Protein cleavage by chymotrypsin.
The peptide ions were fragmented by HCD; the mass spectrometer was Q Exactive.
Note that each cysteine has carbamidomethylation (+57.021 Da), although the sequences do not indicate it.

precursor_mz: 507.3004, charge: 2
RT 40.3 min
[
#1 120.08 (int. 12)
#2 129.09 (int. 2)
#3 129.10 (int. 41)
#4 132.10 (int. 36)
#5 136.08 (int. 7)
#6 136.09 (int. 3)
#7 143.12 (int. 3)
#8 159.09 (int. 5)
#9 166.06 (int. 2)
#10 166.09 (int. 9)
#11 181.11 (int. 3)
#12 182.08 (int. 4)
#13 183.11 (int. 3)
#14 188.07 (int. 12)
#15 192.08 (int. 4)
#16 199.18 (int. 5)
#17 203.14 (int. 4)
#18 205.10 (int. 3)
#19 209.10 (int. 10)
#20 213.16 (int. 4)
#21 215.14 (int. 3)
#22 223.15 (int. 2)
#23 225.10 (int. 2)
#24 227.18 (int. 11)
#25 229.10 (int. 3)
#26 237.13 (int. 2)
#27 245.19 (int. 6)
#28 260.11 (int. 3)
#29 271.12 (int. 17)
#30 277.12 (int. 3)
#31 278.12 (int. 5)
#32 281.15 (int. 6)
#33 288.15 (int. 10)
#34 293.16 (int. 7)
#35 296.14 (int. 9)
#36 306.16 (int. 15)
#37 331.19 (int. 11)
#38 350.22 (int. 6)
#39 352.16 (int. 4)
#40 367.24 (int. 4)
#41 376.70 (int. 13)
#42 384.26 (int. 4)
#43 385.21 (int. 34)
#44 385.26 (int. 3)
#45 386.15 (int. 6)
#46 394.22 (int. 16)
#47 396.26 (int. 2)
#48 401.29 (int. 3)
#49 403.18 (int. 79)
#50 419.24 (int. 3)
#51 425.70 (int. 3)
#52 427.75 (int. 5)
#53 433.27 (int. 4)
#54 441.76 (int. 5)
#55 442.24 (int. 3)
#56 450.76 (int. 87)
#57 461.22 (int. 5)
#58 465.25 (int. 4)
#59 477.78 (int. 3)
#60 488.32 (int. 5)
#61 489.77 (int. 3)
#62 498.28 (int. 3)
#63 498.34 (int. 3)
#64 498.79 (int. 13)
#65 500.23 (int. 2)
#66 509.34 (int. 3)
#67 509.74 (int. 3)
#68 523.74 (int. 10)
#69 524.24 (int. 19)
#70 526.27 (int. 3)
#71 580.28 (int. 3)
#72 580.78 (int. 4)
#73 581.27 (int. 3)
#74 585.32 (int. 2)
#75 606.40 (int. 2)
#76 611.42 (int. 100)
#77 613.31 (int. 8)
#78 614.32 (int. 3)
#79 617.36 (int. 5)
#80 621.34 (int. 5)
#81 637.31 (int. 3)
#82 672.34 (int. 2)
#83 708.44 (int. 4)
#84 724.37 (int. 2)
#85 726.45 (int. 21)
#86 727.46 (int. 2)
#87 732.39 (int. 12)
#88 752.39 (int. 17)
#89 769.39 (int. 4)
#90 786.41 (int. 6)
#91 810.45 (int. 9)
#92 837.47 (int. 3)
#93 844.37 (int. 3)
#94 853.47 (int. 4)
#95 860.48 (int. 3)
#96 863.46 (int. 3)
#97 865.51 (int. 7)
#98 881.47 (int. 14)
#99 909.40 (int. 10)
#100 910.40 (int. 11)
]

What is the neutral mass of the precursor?
1012.586 Da, obtained as 2 × (m/z − 1.00728).

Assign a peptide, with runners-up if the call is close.
MRDPIRIL
Chance of being right: 99%
Alternative assignments: none in contention

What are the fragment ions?
132.10: y1, 227.18: y2-H2O, 245.19: y2, 271.12: b2-NH3, 288.15: b2, 367.24: internal PIR, 376.70: b6-NH3^2, 384.26: y3-NH3, 385.21: b6^2, 386.15: b3-NH3, 401.29: y3, 403.18: b3, 433.27: y7-NH3^2, 498.79: parent-NH3^2, 500.23: b4, 585.32: a5, 611.42: y5, 613.31: b5, 708.44: y6-H2O, 726.45: y6, 752.39: b6-NH3

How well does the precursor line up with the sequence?
The m/z should be 507.2999 in theory, so the error is +1.1 ppm.